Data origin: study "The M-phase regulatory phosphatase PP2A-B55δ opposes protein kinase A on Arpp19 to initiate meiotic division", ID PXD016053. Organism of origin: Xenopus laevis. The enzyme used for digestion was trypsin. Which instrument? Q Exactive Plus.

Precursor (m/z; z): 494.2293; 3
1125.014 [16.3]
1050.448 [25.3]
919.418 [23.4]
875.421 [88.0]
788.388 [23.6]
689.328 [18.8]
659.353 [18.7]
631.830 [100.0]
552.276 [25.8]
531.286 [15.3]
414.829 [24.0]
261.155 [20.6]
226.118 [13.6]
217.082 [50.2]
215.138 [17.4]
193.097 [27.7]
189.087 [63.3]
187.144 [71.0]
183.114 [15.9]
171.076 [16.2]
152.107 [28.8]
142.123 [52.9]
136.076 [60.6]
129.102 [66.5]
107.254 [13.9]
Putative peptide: LTSEMTEHYQNK
Probability: 99%
Elemental formula: C62H97N17O23S
Theoretical neutral mass: 1479.6664 Da
Error: -0.2 ppm
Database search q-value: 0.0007
Order not fixed by the main ion series: L1-T2, S3-E4, T6-E7, Y9-Q10, N11-K12
Annotation: 129.102 (y1-H2O) | 136.076 (imm Y) | 187.144 (a2) | 215.138 (b2) | 261.155 (y2) | 552.276 (y4) | 689.328 (y5) | 919.418 (y7) | 1050.448 (y8)